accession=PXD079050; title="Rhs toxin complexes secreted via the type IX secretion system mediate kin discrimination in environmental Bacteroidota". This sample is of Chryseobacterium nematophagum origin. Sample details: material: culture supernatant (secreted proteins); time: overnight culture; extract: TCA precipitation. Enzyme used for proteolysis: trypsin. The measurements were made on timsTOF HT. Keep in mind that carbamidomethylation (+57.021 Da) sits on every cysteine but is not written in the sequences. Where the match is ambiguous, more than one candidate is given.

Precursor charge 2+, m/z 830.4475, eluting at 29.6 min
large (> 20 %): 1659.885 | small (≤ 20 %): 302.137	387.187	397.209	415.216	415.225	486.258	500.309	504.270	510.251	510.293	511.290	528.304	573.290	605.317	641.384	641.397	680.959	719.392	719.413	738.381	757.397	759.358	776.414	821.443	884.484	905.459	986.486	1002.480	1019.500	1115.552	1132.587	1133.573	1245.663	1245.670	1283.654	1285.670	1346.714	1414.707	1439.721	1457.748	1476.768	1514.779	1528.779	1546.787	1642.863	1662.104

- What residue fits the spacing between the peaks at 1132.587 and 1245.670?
  Gap: 113.083 | Match: leucine or isoleucine (L/I) | Residue mass: 113.084

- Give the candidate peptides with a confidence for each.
  LAQ[+0.9840]TILNEGSKEEVK
Posterior probability: 0.99

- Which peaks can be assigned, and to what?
  504.270 = y4; 719.392 = y6; 776.414 = y7; 905.459 = y8; 1019.500 = y9; 510.251 = y9++; 1132.587 = y10; 1245.670 = y11; 1346.714 = y12; 738.381 = y13++; 1546.787 = y14; 415.216 = b4; 528.304 = b5; 641.384 = b6; 884.484 = b8; 1285.670 = b12; 1414.707 = b13; 757.397 = b14++; 486.258 = y4-H2O; 1002.480 = y9-NH3; 1115.552 = y10-NH3; 1457.748 = y13-H2O; 1528.779 = y14-H2O; 397.209 = b4-H2O; 510.293 = b5-H2O; 500.309 = a5; 821.443 = p-H2O++; 1659.885 = p; 302.137 = int AQ[+0.9840]T; 387.187 = int KEE

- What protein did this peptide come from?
  Enoyl-CoA hydratase/isomerase family protein (D1632_04630, A0A3M7LEP0), residues 34 to 48.

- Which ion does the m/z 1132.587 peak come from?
  Identity of m/z 1132.587: y10 - the last 10 residues (LNEGSKEEVK), charge 1+.

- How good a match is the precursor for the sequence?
  theoretical_mz=830.4436; error=+4.7 ppm.